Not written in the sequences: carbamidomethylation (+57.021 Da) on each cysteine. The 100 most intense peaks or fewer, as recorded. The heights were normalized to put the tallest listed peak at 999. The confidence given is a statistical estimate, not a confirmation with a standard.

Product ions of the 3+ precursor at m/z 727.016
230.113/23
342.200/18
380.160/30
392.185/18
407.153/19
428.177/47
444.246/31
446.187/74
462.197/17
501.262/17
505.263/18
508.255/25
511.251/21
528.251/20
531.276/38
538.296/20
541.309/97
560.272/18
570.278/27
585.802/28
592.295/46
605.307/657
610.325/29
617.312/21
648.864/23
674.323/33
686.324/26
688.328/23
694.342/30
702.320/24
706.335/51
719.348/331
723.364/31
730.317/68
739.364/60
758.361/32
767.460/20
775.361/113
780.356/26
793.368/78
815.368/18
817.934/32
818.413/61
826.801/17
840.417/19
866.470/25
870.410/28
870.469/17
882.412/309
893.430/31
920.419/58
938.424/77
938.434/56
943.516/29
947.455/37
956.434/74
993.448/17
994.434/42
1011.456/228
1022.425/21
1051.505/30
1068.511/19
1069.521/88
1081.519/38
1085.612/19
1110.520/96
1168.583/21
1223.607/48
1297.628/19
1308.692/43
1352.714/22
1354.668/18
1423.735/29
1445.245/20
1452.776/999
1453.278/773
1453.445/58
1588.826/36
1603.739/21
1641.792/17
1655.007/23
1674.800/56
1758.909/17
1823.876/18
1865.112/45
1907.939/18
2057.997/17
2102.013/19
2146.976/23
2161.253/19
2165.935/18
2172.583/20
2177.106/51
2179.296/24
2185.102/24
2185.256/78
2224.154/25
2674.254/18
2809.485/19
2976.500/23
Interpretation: SAATDIFSYLVEYNPSM(ox)VR (confidence 99%)
Modified residues: oxidation on M17
Chemical formula: C97H147N23O32S
Theoretical neutral mass: 2178.0303 Da
Intensity explained: 44%
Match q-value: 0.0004
Source protein: Serine/threonine-protein phosphatase 4 regulatory subunit 3A (Ppp4r3a, Q6P2K6)
Organism: Mus musculus
Neutral mass: 2178.026 Da
Residues whose order the peaks leave open: S1-A2, T4-D5, I6-F7, S16-R19
Assignments: 230.11: b3; 342.20: int(LVE); 407.15: int(EYN); 428.18: b5-H2O; 446.19: b5; 462.20: int(YNPS); 505.26: int(YLVE); 508.26: y4; 511.25: int(IFSY); 541.31: y5-CH4SO; 605.31: y5; 674.32: y17 3+; 688.33: b7-H2O; 702.32: y6-NH3; 706.34: b7; 719.35: y6; 775.36: b8-H2O; 793.37: b8; 818.41: y7-CH4SO; 882.41: y7; 938.42: b9-H2O; 947.46: y8-CH4SO; 956.43: b9; 993.45: y8-H2O; 994.43: y8-NH3; 1011.46: y8; 1051.51: b10-H2O; 1069.52: b10; 1110.52: y9; 1168.58: b11; 1223.61: y10; 1297.63: b12; 1603.74: y13-NH3

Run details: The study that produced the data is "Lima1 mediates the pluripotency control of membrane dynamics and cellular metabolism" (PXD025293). Sampled organism(s): Mus musculus. Sample conditions: treatment: proximity-dependent biotinylation of Lima1 interactors; extract: anti-biotin antibody enrichment of biotinylated peptides. The protease here was trypsin. The peptides were measured on timsTOF Pro. Processing: isotope clusters collapsed and converted to charge 1; other peaks left as measured.